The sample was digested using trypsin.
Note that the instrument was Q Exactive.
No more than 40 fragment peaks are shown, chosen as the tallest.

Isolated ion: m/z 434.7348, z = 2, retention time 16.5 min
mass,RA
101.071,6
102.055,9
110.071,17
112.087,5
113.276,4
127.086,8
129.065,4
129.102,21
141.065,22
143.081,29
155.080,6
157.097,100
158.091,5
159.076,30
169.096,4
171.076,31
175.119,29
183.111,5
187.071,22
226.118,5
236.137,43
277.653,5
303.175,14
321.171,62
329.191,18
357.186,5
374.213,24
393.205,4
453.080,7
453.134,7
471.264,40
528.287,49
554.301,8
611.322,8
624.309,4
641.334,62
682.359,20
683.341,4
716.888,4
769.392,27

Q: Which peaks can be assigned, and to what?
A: 175.119 y1 +R, 303.175 y3 +GA, 374.213 y4 +A, 471.264 y5 +P, 236.137 y5^2, 528.287 y6 +G, 641.334 y7 +P(+15.99), 321.171 y7^2, 769.392 y9 +GA, 157.097 b2 +VG, 158.091 y1-NH3, 357.186 y4-NH3, 624.309 y7-NH3, 129.102 a2, 101.071 internal GA-CO, 127.086 internal GP-CO, 129.065 internal GA, 143.081 internal P(+15.99)G-CO, 155.080 internal GP, 169.096 internal PA, 171.076 internal P(+15.99)G, 226.118 internal GPA, 112.087 imm(R-NH3)

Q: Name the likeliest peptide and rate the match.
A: VGAP(+15.99)GPAGAR - 0.90

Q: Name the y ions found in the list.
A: y1, y3, y4, y5, y6, y7 and y9.